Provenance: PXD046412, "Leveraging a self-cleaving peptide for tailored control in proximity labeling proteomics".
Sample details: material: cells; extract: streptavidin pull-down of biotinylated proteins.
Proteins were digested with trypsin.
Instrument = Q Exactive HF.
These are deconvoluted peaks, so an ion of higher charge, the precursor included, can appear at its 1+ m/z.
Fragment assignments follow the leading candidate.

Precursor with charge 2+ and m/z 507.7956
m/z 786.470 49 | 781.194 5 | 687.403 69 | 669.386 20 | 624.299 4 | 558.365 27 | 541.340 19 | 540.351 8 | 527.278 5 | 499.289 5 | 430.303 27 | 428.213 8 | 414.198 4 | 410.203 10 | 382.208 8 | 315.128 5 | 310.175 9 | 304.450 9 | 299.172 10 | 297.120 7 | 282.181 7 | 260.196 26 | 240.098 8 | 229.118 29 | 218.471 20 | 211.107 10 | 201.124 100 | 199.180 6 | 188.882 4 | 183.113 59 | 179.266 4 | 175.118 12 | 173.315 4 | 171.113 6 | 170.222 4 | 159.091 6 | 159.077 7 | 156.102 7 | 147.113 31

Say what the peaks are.
147.113 -> y1 | 260.196 -> y2 | 430.303 -> y4 | 558.365 -> y5 | 687.403 -> y6 | 786.470 -> y7 | 229.118 -> b2 | 541.340 -> y5-NH3 | 669.386 -> y6-H2O | 211.107 -> b2-H2O | 310.175 -> b3-H2O | 624.299 -> b6-H2O | 201.124 -> a2 | 499.289 -> precursor-NH3 2+ | 171.113 -> int. GL | 297.120 -> int. EQG-H2O | 299.172 -> int. QGL | 315.128 -> int. EQG | 414.198 -> int. VEQG | 428.213 -> int. EQGL

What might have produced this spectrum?
EVVEQGLLK (0.99)

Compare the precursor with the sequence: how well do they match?
The error is +0.9 ppm, given a calculated m/z of 507.7951.

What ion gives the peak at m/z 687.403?
The peak at m/z 687.403 belongs to y6, i.e. the last 6 residues (EQGLLK), charge 1+.